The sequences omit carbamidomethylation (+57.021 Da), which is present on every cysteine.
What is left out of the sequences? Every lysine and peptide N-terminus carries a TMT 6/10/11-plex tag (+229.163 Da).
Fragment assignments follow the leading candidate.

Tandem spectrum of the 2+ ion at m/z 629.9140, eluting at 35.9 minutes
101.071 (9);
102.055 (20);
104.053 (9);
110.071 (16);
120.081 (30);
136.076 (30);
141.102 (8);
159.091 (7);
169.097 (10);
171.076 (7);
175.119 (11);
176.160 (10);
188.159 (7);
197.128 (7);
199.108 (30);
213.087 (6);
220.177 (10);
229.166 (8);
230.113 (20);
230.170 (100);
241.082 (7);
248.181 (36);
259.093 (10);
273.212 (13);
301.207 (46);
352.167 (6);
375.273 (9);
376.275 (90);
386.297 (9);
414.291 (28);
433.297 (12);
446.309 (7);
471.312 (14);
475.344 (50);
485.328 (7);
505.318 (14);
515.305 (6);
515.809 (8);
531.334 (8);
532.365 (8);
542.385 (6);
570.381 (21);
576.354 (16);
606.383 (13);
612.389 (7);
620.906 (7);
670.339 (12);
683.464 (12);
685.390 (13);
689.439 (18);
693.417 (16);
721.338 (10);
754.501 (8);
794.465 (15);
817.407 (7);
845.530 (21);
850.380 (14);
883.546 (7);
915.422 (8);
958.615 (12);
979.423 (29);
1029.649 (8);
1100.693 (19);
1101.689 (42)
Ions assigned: 376.275 = y1, 505.318 = y2, 576.354 = y3, 689.439 = y4, 845.530 = y6, 958.615 = y7, 301.207 = b1, 414.291 = b2, 471.312 = b3, 570.381 = b4, 683.464 = b5, 754.501 = b6, 883.546 = b7, 273.212 = a1, 386.297 = a2, 542.385 = a4, 620.906 = precursor-H2O^2, 102.055 = Imm-E, 230.170 = cleaved tag
Candidate: ALGVIAEK
Confidence: 0.99
Modifications: only the fixed ones
Chemical formula: C52[13C]8H105N11[15N]2O15
Precursor mass error: +5.7 ppm
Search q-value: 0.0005
Protein match: NAD(P)/FAD-dependent oxidoreductase (DQK91_13315, A0A6P1ZG25)
Position in protein: 203-210
Protein's organism: Oceanidesulfovibrio marinus
Measured neutral mass: 1257.813 Da
Residues whose order the peaks leave open: none
Looks chimeric with: NM(+15.99)TEEEITSMVK/3 at m/z 629.33, with 475.344 = y2, 606.383 = y3, 693.417 = y4, 721.338 = b4, 794.465 = y5, 850.380 = b5, 979.423 = b6

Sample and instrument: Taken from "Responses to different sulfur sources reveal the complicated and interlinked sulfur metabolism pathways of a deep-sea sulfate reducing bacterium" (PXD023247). The sample under study is from Oceanidesulfovibrio marinus. Conditions of this sample: run type: fraction series; strain: CS1; material: cells. The proteins were cleaved with trypsin. Fragmentation: HCD; instrument: Q Exactive Plus.